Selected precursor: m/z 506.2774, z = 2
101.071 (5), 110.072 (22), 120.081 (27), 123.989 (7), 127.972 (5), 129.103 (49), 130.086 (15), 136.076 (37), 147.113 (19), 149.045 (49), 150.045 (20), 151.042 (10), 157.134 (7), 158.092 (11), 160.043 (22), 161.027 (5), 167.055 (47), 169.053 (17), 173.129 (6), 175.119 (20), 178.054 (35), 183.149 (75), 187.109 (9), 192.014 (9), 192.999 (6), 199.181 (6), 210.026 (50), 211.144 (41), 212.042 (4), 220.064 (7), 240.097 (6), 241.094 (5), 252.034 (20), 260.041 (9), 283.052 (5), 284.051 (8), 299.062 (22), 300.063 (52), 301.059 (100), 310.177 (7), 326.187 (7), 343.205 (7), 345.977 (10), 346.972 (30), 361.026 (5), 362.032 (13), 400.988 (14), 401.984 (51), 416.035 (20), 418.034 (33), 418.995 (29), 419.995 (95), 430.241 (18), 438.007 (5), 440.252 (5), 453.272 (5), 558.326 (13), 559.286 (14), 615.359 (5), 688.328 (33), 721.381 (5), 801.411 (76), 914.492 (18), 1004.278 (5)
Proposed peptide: PLLEESPAR (confidence 99%)
Modifications: none
Chemical formula: C44H74N12O15
Theoretical neutral mass: 1010.5397 Da
Precursor mass error: +0.6 ppm
Matched intensity: 23%
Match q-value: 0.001
Precursor neutral mass: 1010.540 Da
Order taken from the database: P7-A8
Explained peaks:
y1-NH3	158.092
y1	175.119
a2	183.149
b2	211.144
y3-NH3	326.187
y3	343.205
y4	430.241
b4	453.272
y5	559.286
y6	688.328
y7	801.411
y8	914.492

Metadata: Peptides were generated by digestion with trypsin. MS/MS acquired on Orbitrap Fusion. The peak lists were processed by MaxQuant, which moves fragments of known charge to their 1+ m/z.